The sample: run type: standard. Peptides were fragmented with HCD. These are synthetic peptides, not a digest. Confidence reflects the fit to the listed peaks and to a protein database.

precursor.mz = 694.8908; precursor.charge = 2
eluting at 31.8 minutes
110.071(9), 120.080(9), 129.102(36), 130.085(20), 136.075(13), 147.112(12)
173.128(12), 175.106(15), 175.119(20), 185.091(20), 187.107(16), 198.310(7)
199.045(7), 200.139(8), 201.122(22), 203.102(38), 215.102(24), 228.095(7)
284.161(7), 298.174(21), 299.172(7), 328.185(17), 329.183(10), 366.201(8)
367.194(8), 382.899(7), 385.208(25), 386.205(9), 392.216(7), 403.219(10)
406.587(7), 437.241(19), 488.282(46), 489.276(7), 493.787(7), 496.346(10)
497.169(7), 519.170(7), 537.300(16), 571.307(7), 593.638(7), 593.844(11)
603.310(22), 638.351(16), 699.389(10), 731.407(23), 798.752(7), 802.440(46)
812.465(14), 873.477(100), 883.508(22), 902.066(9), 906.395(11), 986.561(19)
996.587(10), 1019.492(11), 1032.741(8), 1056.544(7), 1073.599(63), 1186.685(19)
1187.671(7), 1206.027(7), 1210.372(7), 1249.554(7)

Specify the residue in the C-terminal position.
Arginine [R].

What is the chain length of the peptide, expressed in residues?
It contains 13 residues.

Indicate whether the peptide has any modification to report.
No, none to report.

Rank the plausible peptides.
TTISIAAKDALER
How sure: 99%

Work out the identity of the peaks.
173.13 -> internal-IS-CO | 175.11 -> a2 | 175.12 -> y1 | 185.09 -> b2-H2O | 200.14 -> internal-AK | 201.12 -> internal-IS | 203.10 -> b2 | 298.17 -> b3-H2O | 366.20 -> y6^2+ | 385.21 -> b4-H2O | 386.21 -> internal-AAKD | 403.22 -> b4 | 437.24 -> y8^2+ | 488.28 -> y4 | 493.79 -> y9^2+ | 537.30 -> y10^2+ | 593.84 -> y11^2+ | 603.31 -> y5 | 731.41 -> y6 | 802.44 -> y7 | 873.48 -> y8 | 986.56 -> y9 | 1073.60 -> y10 | 1186.69 -> y11

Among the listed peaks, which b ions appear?
b2 and b4.

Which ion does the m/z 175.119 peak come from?
The identity of the m/z 175.119 peak is y1: the last residue (R), charge 1+.